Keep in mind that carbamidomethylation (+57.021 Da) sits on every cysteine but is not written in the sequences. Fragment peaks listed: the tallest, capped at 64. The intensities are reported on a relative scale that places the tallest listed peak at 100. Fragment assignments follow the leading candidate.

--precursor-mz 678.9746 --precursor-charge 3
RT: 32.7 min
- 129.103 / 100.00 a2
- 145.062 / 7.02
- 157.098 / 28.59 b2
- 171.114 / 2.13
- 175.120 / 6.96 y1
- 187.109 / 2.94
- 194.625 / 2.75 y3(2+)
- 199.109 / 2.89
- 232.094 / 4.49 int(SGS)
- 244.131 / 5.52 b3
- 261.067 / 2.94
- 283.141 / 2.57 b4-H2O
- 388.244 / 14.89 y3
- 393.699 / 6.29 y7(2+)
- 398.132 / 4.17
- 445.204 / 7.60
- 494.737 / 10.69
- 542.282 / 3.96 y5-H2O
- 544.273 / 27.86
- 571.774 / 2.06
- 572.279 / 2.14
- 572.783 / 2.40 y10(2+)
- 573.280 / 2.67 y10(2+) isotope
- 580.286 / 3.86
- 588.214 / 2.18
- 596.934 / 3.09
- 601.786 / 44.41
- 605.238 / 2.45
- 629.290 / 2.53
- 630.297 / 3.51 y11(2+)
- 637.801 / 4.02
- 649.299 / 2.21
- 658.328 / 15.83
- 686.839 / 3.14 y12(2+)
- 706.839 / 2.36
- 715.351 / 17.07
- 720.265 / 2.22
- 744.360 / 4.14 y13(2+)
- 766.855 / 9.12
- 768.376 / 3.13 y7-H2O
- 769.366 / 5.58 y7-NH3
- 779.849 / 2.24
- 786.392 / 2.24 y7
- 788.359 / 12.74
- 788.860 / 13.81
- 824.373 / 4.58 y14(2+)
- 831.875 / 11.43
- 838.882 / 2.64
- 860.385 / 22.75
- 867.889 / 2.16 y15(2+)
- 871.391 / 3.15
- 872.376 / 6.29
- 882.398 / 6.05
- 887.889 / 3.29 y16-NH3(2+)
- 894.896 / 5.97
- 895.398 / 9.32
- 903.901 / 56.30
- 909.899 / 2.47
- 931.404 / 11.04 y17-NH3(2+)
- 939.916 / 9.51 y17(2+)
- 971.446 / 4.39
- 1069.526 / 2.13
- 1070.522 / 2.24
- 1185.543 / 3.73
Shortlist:
- GVSGSCN(+0.98)IDVVCPEGDGRR (confidence 90%)
Mods: deamidation on N7; Calculated monoisotopic mass: 2033.8895 Da; Precursor error: +6.1 ppm; Matched intensity: 40%; Cleavages seen: 11 of 18; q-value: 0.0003; From protein: Protease 1 (P15636); Neutral mass: 2033.902 Da; Order not fixed by the main ion series: G1-V2, V10-C12, P13-D16, G17-R18

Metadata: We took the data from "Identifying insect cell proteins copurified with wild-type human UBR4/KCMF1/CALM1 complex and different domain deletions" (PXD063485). The sample was prepared from Trichoplusia ni. Sample conditions: strain: High Five cells; material: purified recombinant human UBR4/KCMF1/CALM1 complex with copurified insect proteins; extract: HisTrap affinity and size-exclusion purification. Digestion enzyme: trypsin. Peptides were fragmented with HCD and the spectra were recorded on Orbitrap Exploris 480.